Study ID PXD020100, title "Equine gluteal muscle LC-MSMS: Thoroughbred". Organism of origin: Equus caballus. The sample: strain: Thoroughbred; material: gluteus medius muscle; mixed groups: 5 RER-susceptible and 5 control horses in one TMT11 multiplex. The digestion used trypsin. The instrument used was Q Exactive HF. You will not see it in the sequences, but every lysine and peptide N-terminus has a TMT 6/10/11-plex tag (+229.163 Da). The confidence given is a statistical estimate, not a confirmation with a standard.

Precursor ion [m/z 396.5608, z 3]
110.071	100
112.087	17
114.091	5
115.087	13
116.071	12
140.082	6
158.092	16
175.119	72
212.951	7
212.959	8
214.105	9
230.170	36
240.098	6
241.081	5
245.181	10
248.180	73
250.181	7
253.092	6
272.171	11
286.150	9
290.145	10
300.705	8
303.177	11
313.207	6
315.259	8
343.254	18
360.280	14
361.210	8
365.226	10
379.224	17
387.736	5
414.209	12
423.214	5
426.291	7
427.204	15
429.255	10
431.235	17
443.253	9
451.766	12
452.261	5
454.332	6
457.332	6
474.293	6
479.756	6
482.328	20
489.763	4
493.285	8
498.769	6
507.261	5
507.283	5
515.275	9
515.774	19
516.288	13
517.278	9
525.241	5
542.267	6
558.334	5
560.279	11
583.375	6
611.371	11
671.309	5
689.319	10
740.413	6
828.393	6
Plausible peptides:
1. LREEQQR (confidence 99%)
Theoretical neutral mass: 1186.6621 Da | Precursor error: -1.3 ppm | Matched intensity: 41% | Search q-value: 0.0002 | Precursor neutral mass: 1186.661 Da
Peak assignments:
y1	175.119
cleaved tag	230.170
b2-NH3	482.328
b1	343.254
b4++	379.224
imm. R-NH3	112.087
y3	431.235
y1-NH3	158.092
y3-NH3	414.209
b3-NH3	611.371
y2	303.177
y4	560.279
y5	689.319
y2-NH3	286.150
b5++	443.253
a1	315.259
b2++	250.181
b6-NH3++	498.769
y4-H2O	542.267
b4-NH3	740.413
y6-NH3	828.393
y5-H2O	671.309
b6++	507.283
y6++	423.214